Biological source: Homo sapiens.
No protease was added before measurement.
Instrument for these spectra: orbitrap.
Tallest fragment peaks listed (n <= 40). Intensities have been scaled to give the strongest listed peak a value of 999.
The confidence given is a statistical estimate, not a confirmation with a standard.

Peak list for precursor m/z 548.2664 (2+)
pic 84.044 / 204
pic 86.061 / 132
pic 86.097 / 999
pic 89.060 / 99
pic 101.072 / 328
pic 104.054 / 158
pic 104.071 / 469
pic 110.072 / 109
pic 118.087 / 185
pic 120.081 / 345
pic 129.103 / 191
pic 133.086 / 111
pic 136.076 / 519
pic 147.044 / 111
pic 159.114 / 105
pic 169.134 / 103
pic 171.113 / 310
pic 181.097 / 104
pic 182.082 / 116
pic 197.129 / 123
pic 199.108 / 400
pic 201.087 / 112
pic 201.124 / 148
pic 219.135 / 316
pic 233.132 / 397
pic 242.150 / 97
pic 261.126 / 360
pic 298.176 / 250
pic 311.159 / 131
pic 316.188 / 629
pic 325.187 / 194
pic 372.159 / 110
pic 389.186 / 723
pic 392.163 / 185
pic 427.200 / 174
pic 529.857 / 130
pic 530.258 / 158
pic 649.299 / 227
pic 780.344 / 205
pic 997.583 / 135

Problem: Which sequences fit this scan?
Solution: M(ox)LQPYMPTV (99%)

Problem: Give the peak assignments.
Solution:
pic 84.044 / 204 immonium Q-NH3
pic 86.061 / 132 ?
pic 86.097 / 999 immonium L/I
pic 89.060 / 99 ?
pic 101.072 / 328 immonium Q
pic 104.054 / 158 immonium M
pic 104.071 / 469 ?
pic 110.072 / 109 ?
pic 118.087 / 185 y1
pic 120.081 / 345 ?
pic 129.103 / 191 ?
pic 133.086 / 111 ?
pic 136.076 / 519 immonium Y
pic 147.044 / 111 ?
pic 159.114 / 105 ?
pic 169.134 / 103 ?
pic 171.113 / 310 internal PT-CO
pic 181.097 / 104 internal PT-H2O
pic 182.082 / 116 ?
pic 197.129 / 123 b2-CH4SO
pic 199.108 / 400 internal PT
pic 201.087 / 112 ?
pic 201.124 / 148 y2-H2O
pic 219.135 / 316 y2
pic 233.132 / 397 a2
pic 242.150 / 97 internal LQ
pic 261.126 / 360 b2
pic 298.176 / 250 y3-H2O
pic 311.159 / 131 ?
pic 316.188 / 629 y3
pic 325.187 / 194 b3-CH4SO
pic 372.159 / 110 b3-NH3
pic 389.186 / 723 b3
pic 392.163 / 185 internal PYM
pic 427.200 / 174 ?
pic 529.857 / 130 ?
pic 530.258 / 158 ?
pic 649.299 / 227 b5
pic 780.344 / 205 b6
pic 997.583 / 135 ?

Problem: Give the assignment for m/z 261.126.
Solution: The ion at m/z 261.126 is b2, corresponding to the first 2 residues (ML), charge 1+.

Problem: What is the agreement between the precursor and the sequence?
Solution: The expected m/z is 548.2643, making the error +3.8 ppm.

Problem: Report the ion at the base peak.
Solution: At m/z 86.097: immonium L/I, corresponding to the immonium ion of leucine or isoleucine.